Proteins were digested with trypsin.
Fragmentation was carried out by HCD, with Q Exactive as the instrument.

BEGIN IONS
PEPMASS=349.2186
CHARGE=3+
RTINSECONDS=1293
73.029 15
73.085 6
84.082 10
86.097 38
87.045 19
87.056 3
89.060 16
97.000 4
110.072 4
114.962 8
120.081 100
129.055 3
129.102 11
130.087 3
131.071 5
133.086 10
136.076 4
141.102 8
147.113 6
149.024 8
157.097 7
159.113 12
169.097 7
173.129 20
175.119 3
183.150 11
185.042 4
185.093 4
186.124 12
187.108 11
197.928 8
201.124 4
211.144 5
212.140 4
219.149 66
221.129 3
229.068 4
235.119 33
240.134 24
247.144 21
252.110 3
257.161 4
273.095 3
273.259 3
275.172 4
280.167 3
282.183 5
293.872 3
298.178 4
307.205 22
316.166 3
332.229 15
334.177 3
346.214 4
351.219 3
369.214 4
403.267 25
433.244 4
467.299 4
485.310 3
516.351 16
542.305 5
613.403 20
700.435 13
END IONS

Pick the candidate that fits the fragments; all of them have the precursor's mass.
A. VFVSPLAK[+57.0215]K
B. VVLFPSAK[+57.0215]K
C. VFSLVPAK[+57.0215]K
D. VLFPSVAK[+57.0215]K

A = VFVSPLAK[+57.0215]K.

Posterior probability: 0.90
Fragment matches:
immonium K-NH3: 84.082
immonium L/I: 86.097
immonium F: 120.081
y1-H2O: 129.102
y1-NH3: 130.087
y1: 147.113
int(SP-CO): 157.097
int(VS-CO): 159.113
int(VS-H2O): 169.097
int(PL-CO): 183.150
int(SP): 185.093
int(VS): 187.108
int(PL): 211.144
a2: 219.149
b2: 247.144
int(AK[+57.0215]): 257.161
int(SPL-H2O): 280.167
int(PLA): 282.183
int(SPL): 298.178
y5(2+): 307.205
int(FVS-H2O): 316.166
y2: 332.229
int(FVS): 334.177
b3: 346.214
int(SPLA): 369.214
y3: 403.267
b4: 433.244
int(PLAK[+57.0215]): 467.299
y4: 516.351
y5: 613.403
y6: 700.435